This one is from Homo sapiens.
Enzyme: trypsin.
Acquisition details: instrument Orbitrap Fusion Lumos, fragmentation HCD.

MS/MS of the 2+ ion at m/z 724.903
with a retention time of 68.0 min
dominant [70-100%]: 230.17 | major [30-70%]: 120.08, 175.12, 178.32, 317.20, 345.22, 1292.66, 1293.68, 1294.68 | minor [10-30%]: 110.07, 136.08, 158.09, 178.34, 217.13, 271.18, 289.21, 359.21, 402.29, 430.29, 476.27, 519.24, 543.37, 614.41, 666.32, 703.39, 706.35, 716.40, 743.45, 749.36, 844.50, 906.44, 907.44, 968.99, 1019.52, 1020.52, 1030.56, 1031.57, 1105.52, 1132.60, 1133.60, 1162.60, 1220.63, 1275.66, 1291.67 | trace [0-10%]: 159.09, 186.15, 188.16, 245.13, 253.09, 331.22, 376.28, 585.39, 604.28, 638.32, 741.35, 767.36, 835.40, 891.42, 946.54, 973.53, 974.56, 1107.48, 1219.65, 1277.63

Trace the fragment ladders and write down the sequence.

Precursor record: m/z 724.903 | charge 2+ | neutral mass 1447.791 Da.

y ladder, read from the C-terminal end, beginning with water plus a proton (19.018):
y1 175.12: +156.10 = R
y? 476.27: +301.15 = an unread stretch
y? 706.35: +230.08 = perhaps E + T (order unknown)
y? 835.40: +129.05 = E
y? 906.44: +71.04 = A
y? 1019.52: +113.08 = L/I
y? 1132.60: +113.08 = L/I
Last y ion to whole peptide (MH+): 316.20 = S with the terminal +229.16

In the b series, reading runs from the N-terminus and begins at a proton (1.007):
b1 317.20: +316.19 = S with the terminal +229.16
b2 430.29: +113.09 = L/I
b3 543.37: +113.08 = L/I
b4 614.41: +71.04 = A
b5 743.45: +129.04 = E
b6 844.50: +101.05 = T
b7 973.53: +129.03 = E
b8 1030.56: +57.03 = G
Step from the final b ion to the whole peptide (MH+ - H2O): 400.23 = an unread stretch

From b 1030.56, y 175.12 and the neutral mass: 244.13 = perhaps F + P, or L/I + M (order unknown)

The steps fix [+229.1629]-SLLAETEG[244.13]R, where a mass stands for residues that they leave open. Read L as L or I.

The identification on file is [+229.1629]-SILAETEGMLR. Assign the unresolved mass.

Gap 244.13 -> ML (244.125)
Total: 1447.791 Da calculated, 1447.791 Da from the precursor.

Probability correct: 99%
Marked peaks: 158.09 y1-NH3; 175.12 y1; 230.17 intact tag; 271.18 y2-NH3; 289.21 a1; 317.20 b1; 402.29 a2; 430.29 b2; 476.27 y4; 543.37 b3; 614.41 b4; 706.35 y6; 716.40 parent-NH3++; 743.45 b5; 835.40 y7; 844.50 b6; 906.44 y8; 973.53 b7; 1019.52 y9; 1030.56 b8; 1132.60 y10